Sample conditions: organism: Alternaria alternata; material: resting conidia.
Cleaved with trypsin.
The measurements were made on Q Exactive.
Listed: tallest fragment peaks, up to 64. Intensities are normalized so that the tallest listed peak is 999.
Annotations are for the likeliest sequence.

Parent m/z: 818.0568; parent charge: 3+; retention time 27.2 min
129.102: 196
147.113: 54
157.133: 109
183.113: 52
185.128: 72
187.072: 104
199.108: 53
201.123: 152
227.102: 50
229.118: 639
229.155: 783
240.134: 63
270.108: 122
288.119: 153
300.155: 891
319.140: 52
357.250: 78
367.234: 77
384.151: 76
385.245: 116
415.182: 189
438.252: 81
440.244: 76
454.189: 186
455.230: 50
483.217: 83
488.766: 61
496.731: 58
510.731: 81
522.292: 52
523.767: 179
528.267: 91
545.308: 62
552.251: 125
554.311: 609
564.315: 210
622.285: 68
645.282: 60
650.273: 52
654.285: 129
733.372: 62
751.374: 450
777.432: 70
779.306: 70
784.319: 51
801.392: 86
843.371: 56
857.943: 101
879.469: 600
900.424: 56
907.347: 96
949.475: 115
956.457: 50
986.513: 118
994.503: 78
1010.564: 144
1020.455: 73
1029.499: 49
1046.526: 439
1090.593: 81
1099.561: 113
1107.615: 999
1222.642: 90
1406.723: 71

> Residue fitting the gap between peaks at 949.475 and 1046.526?
Spacing 97.051 -> proline (P), residue mass 97.053.

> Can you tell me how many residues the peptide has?
22 residues long.

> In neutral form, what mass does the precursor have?
The value is 2451.149 Da, the product of (m/z − 1.00728) and 3.

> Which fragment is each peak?
y1 +K (147.113) | y5 (564.315) | y7 +NV (777.432) | y9 +GD (949.475) | y10 +P (1046.526) | y10++ (523.767) | b2 +VE (229.118) | b5 +M[+15.9949]HH (650.273) | b6 +E (779.306) | b7++ +Q (454.189) | b8 +L (1020.455) | b8++ (510.731) | b11++ +TEG (654.285) | y1-H2O (129.102) | y2-NH3 (229.155) | y10-NH3 (1029.499) | b7-CH4SO (843.371) | b8-CH4SO (956.457) | b9-H2O++ (552.251) | b11-H2O++ (645.282) | a2 (201.123) | internal-PGD (270.108) | internal-TEG (288.119) | internal-GFN (319.140) | internal-PGDN (384.151) | internal-PGDNV (483.217)

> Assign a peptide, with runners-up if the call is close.
  VEM[+15.9949]HHEQLTEGVPGDNVGFNVK, fairly confident

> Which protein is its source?
Elongation factor 1-alpha (AA0117_g7114, A0A177DU31, Alternaria alternata), residues 289 to 310 (not unique: other genes encoding it, 7).

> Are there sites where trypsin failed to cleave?
Missed sites: 0.

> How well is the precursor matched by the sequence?
With a calculated m/z of 818.0569, the error comes to -0.1 ppm.

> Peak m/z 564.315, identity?
m/z 564.315 is y5: the last 5 residues (GFNVK), charge 1+.